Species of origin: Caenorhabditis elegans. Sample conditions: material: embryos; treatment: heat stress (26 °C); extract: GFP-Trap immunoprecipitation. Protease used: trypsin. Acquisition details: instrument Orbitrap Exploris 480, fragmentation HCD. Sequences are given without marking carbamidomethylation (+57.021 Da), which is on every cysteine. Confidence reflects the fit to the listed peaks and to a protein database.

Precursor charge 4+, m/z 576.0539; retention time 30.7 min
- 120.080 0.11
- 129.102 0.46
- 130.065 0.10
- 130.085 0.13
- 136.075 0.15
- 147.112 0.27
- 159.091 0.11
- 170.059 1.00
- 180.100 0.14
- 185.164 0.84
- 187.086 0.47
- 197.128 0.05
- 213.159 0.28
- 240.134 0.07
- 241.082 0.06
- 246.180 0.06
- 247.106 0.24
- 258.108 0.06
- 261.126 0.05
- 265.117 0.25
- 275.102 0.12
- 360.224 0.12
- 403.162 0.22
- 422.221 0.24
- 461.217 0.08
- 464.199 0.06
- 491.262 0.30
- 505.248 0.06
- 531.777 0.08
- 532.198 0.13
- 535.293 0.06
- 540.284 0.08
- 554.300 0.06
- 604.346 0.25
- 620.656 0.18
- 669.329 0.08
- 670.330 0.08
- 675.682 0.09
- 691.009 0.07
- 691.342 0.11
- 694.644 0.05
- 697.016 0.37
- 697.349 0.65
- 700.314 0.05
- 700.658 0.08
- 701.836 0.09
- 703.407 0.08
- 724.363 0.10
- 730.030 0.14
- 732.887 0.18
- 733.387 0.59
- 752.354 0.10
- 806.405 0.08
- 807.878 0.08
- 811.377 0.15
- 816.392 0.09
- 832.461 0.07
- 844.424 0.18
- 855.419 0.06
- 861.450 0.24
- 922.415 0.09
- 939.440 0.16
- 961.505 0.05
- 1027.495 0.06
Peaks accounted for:
185.164 → a2
697.349 → y18^3+ isotope
129.102 → y1-H2O
697.016 → y18^3+
213.159 → b2
147.112 → y1
620.656 → y16^3+
730.030 → y19^3+
130.085 → y1-NH3
159.091 → imm W
703.407 → y6
531.777 → y9^2+
832.461 → y7
855.419 → b15-NH3^2+
961.505 → y8
Peptide: LVNDSRPVWTATEEKPAM[+15.9949]IK
Estimated probability: 90%
Other possibilities: n/a
Modifications: oxidation on M18
Calculated mass: 2300.1835 Da
Error: +1.3 ppm
Intensity explained: 34%
Bonds covered: 8 of 19
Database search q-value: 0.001
Protein: Protein zwilch homolog (zwl-1, Q95XP9)
Stretches of unproven order: N3-D4, S5-A11, K15-I19